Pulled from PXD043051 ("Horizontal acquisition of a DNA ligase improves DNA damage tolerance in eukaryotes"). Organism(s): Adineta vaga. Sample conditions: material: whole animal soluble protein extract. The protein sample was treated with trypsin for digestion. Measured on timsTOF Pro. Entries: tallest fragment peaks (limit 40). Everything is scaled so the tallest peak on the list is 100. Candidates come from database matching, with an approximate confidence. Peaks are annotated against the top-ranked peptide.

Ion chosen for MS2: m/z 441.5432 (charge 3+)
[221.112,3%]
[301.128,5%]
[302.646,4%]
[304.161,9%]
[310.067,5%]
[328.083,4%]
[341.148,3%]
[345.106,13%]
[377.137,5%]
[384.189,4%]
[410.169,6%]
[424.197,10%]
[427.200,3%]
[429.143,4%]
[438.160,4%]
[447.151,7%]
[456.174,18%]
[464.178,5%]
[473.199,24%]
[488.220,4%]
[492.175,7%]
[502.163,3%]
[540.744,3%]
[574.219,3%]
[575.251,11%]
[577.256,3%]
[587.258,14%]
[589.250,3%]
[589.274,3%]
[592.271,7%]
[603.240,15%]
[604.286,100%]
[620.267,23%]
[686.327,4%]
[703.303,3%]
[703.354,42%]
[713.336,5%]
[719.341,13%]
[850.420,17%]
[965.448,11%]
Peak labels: 221.112: y3++, 301.128: int(YH), 302.646: y4++, 304.161: y2, 341.148: b3-NH3, 345.106: int(DND), 424.197: y3-NH3, 456.174: b4-NH3, 473.199: b4, 492.175: int(DNDF), 587.258: y4-NH3, 589.250: y9-NH3++, 592.271: a5, 603.240: b5-NH3, 604.286: y4, 620.267: b5, 686.327: y5-NH3, 703.354: y5, 719.341: b6, 850.420: y6, 965.448: y7
What it could be:
1. KDNDFVYHER (confidence 0.99)
Elemental formula: C58H83N17O19
Theoretical neutral mass: 1321.6051 Da
Mass error: +2.0 ppm
Intensity explained: 80%
Backbone bonds with an ion: 6 of 9
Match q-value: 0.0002
Measured neutral mass: 1321.608 Da
Order not shown by the fragments: K1-N3, E9-R10